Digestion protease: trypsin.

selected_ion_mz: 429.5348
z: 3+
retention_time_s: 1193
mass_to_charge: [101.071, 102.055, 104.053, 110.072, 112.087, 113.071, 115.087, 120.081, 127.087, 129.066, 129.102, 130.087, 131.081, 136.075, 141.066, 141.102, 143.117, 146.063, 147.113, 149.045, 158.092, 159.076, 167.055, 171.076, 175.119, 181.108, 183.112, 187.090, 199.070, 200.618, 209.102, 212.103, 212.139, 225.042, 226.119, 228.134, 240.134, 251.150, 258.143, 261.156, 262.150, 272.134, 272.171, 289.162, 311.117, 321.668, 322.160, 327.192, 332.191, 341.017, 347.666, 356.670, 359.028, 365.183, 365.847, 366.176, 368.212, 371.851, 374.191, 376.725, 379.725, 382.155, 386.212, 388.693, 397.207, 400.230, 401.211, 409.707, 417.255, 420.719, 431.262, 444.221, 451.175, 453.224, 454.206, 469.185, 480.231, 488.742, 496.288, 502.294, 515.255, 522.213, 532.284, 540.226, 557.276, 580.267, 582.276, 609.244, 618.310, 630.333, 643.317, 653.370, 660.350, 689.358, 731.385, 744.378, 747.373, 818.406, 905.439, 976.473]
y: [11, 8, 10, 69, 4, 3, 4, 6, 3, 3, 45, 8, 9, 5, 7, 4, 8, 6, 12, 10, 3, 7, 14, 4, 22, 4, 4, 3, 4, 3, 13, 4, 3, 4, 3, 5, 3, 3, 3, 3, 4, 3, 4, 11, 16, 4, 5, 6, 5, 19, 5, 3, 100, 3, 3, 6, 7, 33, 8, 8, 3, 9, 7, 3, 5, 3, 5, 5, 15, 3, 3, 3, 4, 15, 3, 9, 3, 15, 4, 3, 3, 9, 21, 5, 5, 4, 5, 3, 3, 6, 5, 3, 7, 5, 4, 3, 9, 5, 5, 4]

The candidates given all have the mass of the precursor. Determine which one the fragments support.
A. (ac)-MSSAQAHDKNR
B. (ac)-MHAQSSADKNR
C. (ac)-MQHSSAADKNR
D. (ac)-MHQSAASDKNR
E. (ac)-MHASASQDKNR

The answer is E. Series b and y, matched ions: 5 for A, 11 for B, 5 for C, 8 for D and 18 for E.

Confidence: 0.99
Annotation: 110.072 (Imm-H), 371.851 (y10(3+)), 175.119 (y1), 532.284 (y4), 311.117 (b2), 417.255 (y3), 488.742 (y9(2+)), 453.224 (y8(2+)), 101.071 (Imm-Q), 289.162 (y2), 104.053 (Imm-M), 469.185 (b4), 382.155 (b3), 747.373 (y6), 522.213 (b5-H2O), 374.191 (y6(2+)), 660.350 (y5), 146.063 (a1), 905.439 (y8), 409.707 (y7(2+)), 557.276 (y10(2+)), 643.317 (y5-NH3), 818.406 (y7), 540.226 (b5), 322.160 (y5-NH3(2+)), 112.087 (Imm-R-NH3), 321.668 (y5-H2O(2+)), 976.473 (y9), 451.175 (b4-H2O), 272.134 (y2-NH3), 515.255 (y4-NH3), 609.244 (b6-H2O), 200.618 (y3-NH3(2+)), 365.183 (y6-H2O(2+)), 480.231 (y9-NH3(2+)), 158.092 (y1-NH3), 444.221 (y8-H2O(2+)), 400.230 (y3-NH3)